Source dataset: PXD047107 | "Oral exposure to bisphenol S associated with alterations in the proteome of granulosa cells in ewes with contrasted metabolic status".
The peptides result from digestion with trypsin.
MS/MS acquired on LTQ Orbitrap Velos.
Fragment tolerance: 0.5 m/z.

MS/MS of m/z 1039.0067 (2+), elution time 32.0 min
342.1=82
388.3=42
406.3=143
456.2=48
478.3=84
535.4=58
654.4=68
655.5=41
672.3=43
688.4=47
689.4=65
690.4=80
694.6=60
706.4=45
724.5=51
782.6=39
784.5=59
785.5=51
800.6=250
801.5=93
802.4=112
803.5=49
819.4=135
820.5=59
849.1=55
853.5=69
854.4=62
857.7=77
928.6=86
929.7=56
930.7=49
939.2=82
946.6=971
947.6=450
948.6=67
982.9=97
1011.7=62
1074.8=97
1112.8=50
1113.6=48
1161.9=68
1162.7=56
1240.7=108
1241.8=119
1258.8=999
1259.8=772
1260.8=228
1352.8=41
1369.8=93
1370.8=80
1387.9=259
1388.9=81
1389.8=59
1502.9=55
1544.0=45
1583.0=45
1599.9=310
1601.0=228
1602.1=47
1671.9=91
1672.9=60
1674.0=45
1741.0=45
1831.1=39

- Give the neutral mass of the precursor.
  Taking the proton mass 1.00728 off the m/z and then multiplying by 2 gives 2075.999 Da.

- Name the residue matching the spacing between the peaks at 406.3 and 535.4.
  The residue mass of glutamate (E) is 129.0, which matches the gap of 129.1.

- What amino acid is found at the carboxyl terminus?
  That is lysine (K).

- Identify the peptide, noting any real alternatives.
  {"ISYNPDEPSKPSNIESATK": 0.99}

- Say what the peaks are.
  388.3: y4-H2O
406.3: y4
478.3: b4
535.4: y5
672.3: b6-H2O
690.4: b6
694.6: y13²⁺
800.6: y15²⁺
802.4: b7-NH3
803.5: b7-NH3 M+1
819.4: b7
820.5: b7 M+1
857.7: y16²⁺
928.6: y9-H2O
929.7: y9-H2O M+1
939.2: y17²⁺
946.6: y9
947.6: y9 M+1
982.9: y18²⁺
1074.8: y10
1240.7: y12-H2O
1241.8: y12-NH3
1258.8: y12
1259.8: y12 M+1
1369.8: y13-H2O
1370.8: y13-H2O M+1
1387.9: y13
1388.9: y13 M+1
1502.9: y14
1599.9: y15
1601.0: y15 M+1
1671.9: b15
1672.9: b15 M+1
1741.0: b16-H2O